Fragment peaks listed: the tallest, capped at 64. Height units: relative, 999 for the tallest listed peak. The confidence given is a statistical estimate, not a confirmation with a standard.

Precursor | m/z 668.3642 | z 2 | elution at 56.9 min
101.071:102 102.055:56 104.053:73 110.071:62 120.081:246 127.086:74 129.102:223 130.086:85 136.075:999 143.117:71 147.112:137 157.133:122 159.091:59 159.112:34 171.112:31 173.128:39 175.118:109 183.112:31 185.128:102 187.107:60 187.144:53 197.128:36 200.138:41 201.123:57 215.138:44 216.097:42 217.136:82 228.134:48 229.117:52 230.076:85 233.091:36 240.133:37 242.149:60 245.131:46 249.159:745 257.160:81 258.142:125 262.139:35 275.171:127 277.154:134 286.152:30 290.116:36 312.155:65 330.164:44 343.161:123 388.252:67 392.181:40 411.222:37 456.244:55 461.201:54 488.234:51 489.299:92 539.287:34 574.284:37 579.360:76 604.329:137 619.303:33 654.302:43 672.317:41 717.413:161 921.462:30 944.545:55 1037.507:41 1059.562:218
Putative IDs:
1. YIDNLLDTIQK, near certain, 99%
Share of listed intensity explained: 69%
Protein: ATP synthase subunit b', chloroplastic (atpF2, A0T0E8)
Position in protein: 116-126
Taxon: Phaeodactylum tricornutum
Observed mass: 1334.714 Da
Labelled peaks:
immonium Q	101.07
y1-H2O	129.10
y1-NH3	130.09
immonium Y	136.08
y1	147.11
internal-TI-CO	187.14
internal-TI-H2O	197.13
internal-NL-CO	200.14
internal-ID-CO	201.12
internal-TI	215.14
internal-NL	228.13
internal-ID	229.12
internal-DN	230.08
internal-IQ	242.15
a2	249.16
y2-H2O	257.16
y2-NH3	258.14
y2	275.17
b2	277.15
internal-LDT-H2O	312.16
internal-LDT	330.16
internal-IDN	343.16
y3	388.25
b3	392.18
internal-IDNL	456.24
y4	489.30
y5	604.33
b5	619.30
y6	717.41
y8	944.55
y9	1059.56

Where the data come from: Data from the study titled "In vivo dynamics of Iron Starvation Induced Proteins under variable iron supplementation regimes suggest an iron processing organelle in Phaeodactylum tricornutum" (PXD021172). Species: Phaeodactylum tricornutum. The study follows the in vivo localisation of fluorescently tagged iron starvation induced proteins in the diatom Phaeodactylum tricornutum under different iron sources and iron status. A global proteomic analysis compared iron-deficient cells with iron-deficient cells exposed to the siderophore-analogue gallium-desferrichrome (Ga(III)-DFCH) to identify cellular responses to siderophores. Sample conditions: material: cells. The digestion used trypsin. The peptides were measured on Q Exactive Plus.